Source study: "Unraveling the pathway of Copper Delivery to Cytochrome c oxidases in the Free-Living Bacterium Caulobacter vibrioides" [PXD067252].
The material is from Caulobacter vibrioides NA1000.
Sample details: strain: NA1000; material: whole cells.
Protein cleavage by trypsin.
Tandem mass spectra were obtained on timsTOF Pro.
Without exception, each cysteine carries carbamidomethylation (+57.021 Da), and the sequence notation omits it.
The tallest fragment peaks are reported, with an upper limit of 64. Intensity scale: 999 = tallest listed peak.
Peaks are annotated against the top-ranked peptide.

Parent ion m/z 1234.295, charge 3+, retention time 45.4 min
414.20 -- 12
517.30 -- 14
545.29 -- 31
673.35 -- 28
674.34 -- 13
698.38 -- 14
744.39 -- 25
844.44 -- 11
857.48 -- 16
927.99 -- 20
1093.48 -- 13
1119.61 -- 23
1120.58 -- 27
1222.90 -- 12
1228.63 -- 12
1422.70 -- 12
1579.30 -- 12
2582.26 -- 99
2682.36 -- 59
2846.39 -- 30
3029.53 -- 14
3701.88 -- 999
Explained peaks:
927.99 y18^2
2582.26 y25
1422.70 y27^2
545.29 b6
673.35 b7
744.39 b8
857.48 b9
1119.61 b11
844.44 y8-H2O
517.30 a6
1228.63 parent-NH3^3
Suggested sequence: GSITSVQAIYVPADDLTDPAPATSFAHLDATTVLSR
How sure: 0.60
Close rivals: another sequence or form 0.40
Neutral mass: 3699.863 Da